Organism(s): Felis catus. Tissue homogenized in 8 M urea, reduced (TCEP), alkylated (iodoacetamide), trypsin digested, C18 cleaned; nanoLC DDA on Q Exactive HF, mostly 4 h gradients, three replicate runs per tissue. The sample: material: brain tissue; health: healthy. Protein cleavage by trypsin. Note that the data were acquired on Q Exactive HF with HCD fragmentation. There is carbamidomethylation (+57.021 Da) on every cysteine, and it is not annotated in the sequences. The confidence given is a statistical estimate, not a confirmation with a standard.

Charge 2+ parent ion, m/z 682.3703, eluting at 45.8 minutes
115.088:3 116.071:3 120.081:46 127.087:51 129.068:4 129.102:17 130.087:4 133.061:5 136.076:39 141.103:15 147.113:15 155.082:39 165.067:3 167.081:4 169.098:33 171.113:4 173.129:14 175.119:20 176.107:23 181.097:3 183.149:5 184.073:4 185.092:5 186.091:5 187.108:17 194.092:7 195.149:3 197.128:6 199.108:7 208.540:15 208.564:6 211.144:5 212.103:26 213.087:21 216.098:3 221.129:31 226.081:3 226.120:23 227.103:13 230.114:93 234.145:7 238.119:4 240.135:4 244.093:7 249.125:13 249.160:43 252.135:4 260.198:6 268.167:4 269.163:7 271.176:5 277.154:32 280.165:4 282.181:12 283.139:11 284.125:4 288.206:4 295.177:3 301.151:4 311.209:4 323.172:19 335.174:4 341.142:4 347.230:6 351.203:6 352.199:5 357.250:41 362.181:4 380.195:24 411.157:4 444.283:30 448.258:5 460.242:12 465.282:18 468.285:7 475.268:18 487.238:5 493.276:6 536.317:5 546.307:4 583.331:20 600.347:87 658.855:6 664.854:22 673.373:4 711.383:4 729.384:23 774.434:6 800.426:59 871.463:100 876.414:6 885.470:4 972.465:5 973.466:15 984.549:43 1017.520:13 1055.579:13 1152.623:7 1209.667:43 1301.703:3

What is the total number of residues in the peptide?
The peptide has 15 residues.

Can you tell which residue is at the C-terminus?
Residue: arginine (R).

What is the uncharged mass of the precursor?
The m/z less the proton mass (1.00728), all multiplied by 2, is 1362.726 Da.

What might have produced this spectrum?
GPGPALAAEPAGSLR
Assignment confidence: 99%

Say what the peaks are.
871.463 is y9 | 600.347 is y6 | 800.426 is y8 | 127.087 is a2 | 1209.667 is y13 | 984.549 is y10 | 155.082 is b2 | 212.103 is b3 | 380.195 is b5 | 226.120 is int. GPA | 729.384 is y7 | 175.119 is y1 | 323.172 is int. PGPA | 465.282 is a6 | 475.268 is b6-H2O | 1055.579 is y11 | 282.181 is int. PAL | 1152.623 is y12 | 194.092 is b3-H2O | 493.276 is b6 | 352.199 is a5 | 271.176 is y2-NH3 | 252.135 is int. PGP | 546.307 is b7-H2O | 288.206 is y2 | 711.383 is y7-H2O | 673.373 is p-H2O++ | 362.181 is b5-H2O | 216.098 is int. AGS
Likely co-fragmented peptide: FTVDQTQTPSLK (2+, m/z 682.86): 147.113 is y1 | 249.125 is b2 | 260.198 is y2 | 347.230 is y3 | 444.283 is y4 | 774.434 is y7 | 1017.520 is y9